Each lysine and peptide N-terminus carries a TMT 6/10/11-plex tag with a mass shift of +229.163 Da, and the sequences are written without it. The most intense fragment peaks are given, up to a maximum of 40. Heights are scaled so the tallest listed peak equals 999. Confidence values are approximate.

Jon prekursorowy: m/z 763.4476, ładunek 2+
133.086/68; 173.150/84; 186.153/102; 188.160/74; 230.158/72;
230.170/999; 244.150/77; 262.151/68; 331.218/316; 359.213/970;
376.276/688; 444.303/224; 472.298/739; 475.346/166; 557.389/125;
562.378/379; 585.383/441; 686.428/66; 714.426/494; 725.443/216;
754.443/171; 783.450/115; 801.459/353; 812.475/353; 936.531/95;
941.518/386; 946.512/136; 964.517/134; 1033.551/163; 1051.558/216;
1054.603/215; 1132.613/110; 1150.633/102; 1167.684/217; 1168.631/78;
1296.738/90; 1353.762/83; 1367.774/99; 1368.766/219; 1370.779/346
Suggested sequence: ELIESYSVK
How sure: confident, 99%
PTMs: only the fixed ones
Elemental formula: C64[13C]8H118N12[15N]2O21
Theoretical neutral mass: 1524.8805 Da
Precursor error: +0.1 ppm
Matched intensity: 85%
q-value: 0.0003
Ion assignments:
230.170,cleaved tag
331.218,a(1)
359.213,b(1)
376.276,y(1)
444.303,a(2)
472.298,b(2)
475.346,y(2)
557.389,a(3)
562.378,y(3)
585.383,b(3)
686.428,a(4)
714.426,b(4)
725.443,y(4)
754.443,precursor-H2O++
783.450,b(5)-H2O
801.459,b(5)
812.475,y(5)
936.531,a(6)
941.518,y(6)
946.512,b(6)-H2O
964.517,b(6)
1033.551,b(7)-H2O
1051.558,b(7)
1054.603,y(7)
1132.613,b(8)-H2O
1150.633,b(8)
1167.684,y(8)

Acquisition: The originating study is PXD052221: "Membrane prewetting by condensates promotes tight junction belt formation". The origin of the sample is Canis lupus familiaris. Recorded for this sample: strain: MDCK-II. The protein sample was treated with trypsin for digestion. The measurements were made on Orbitrap Fusion Lumos.